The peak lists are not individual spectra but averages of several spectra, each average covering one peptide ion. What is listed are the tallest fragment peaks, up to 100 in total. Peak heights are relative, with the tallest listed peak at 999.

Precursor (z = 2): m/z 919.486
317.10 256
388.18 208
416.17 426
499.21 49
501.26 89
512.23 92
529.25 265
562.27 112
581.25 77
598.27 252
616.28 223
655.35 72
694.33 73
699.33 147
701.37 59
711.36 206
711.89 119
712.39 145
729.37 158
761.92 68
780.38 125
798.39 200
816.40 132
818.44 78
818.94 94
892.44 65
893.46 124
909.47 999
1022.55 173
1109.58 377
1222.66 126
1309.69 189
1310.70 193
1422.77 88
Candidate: SDNVLSLSIPLHEATNK
Probability correct: 99%
Calculated mass: 1836.9581 Da
Ions assigned: b3 317.10, a4 388.18, b4 416.17, a5 501.26, b5-NH3 512.23, b5 529.25, y5 562.27, b6-H2O 598.27, b6 616.28, y12^2 655.35, y6 699.33, a7 701.37, b7-H2O 711.36, y13^2 711.89, y13^2+i 712.39, b7 729.37, b8-H2O 798.39, b8 816.40, y15^2 818.44, y15^2+i 818.94, y8-NH3 892.44, y8 909.47, y9 1022.55, y10 1109.58, y11 1222.66, y12 1309.69, y12+i 1310.70, y13 1422.77

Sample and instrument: This sample is of Zea mays origin. Precursor fragmentation: CID.